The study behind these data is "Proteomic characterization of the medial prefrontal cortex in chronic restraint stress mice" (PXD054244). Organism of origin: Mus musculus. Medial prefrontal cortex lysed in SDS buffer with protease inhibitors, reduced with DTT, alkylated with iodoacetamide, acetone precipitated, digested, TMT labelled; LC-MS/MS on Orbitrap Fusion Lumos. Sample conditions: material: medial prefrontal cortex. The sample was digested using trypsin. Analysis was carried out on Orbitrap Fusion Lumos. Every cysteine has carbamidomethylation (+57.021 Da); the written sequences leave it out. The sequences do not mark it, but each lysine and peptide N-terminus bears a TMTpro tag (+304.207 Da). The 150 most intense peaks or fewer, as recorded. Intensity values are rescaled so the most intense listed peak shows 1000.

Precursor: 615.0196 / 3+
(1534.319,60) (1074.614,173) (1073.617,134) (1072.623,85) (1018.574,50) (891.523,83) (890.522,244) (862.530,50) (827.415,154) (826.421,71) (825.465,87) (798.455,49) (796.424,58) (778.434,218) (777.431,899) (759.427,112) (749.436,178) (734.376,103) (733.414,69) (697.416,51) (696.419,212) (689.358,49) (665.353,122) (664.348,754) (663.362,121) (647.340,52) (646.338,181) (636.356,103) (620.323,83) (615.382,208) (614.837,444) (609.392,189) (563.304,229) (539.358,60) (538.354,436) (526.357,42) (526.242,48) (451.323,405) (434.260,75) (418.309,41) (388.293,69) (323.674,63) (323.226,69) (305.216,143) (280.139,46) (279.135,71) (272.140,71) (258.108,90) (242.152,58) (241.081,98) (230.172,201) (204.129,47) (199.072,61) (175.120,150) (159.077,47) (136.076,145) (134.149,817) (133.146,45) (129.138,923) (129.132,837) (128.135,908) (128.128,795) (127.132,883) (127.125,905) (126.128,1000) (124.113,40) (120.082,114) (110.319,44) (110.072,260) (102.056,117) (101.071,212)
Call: EETLLQESASK, confident, 99%
PTMs: only the fixed ones
Elemental formula: C67[13C]14H137N15[15N]4O28
Monoisotopic mass: 1842.0232 Da
Intensity explained: 77%
Cleavages seen: 10 of 10
Protein match: Protein bicaudal D homolog 1 (Bicd1, Q8BR07)
Location: 91-101
Species: Mus musculus
Neutral mass: 1842.037 Da
Peak assignments:
101.071 imm. Q
102.056 imm. E
126.128 reporter ion
127.125 reporter ion
127.132 reporter ion
128.128 reporter ion
128.135 reporter ion
129.132 reporter ion
129.138 reporter ion
133.146 reporter ion
134.149 reporter ion
159.077 internal SA
242.152 internal LQ
258.108 internal QE
305.216 intact tag
434.260 b1
451.323 y1
538.354 y2
539.358 y2 isotope
563.304 b2
609.392 y3
636.356 a3
646.338 b3-H2O
647.340 b3-H2O isotope
664.348 b3
665.353 b3 isotope
696.419 y4
749.436 a4
759.427 b4-H2O
777.431 b4
778.434 b4 isotope
825.465 y5
890.522 b5
891.523 b5 isotope
1018.574 b6